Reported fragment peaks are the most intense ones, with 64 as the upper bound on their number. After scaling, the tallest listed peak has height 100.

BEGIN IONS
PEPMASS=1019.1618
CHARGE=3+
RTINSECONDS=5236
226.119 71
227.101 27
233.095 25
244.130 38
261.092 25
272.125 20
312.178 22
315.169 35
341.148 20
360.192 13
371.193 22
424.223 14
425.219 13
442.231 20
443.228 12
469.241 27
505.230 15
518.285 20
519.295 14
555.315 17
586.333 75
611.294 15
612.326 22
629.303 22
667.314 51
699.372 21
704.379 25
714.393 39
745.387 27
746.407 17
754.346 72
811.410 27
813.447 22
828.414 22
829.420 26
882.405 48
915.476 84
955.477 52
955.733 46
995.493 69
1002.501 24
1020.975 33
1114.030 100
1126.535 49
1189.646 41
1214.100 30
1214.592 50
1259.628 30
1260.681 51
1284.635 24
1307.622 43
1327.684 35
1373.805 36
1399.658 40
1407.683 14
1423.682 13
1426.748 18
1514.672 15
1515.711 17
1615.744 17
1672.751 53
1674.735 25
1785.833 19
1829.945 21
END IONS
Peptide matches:
  GSVAQWSLPVSSALGTDSWMLQSPEEHR - very high, 99%
Molecular formula: C133H203N37O44S; Calculated monoisotopic mass: 3054.4505 Da; Backbone bonds with an ion: 16 of 27; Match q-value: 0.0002; From protein: Treslin (Ticrr, Q8BQ33); Residues: 345-372; Protein's organism: Mus musculus; Precursor neutral mass: 3054.464 Da
Matched peaks:
mz,ion
312.178,y2
667.314,y5
754.346,y6
882.405,y7
995.493,y8
1126.535,y9
1399.658,y11
1514.672,y12
1615.744,y13
1672.751,y14
1785.833,y15
1114.030,y20 2+
1214.100,y22 2+
244.130,b3
315.169,b4
443.228,b5
629.303,b6
829.420,b8
226.119,b3-H2O
425.219,b5-H2O
611.294,b6-H2O
811.410,b8-H2O
227.101,internal PE
371.193,internal PVSS
442.231,internal PVSSA
555.315,internal PVSSAL
1214.592,y22 2+ M+1

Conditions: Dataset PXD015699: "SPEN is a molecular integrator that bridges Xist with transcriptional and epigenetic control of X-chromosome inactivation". Taxon: Mus musculus. Nuclear extracts from 50 million cells, sonication and Benzonase digestion, overnight GFP-trap magnetic agarose immunoprecipitation, five washes. Sample details: material: nuclear extract; extract: GFP-trap immunoprecipitate. Proteins were digested with trypsin. Spectra were acquired by HCD fragmentation; the instrument was Q Exactive HF-X.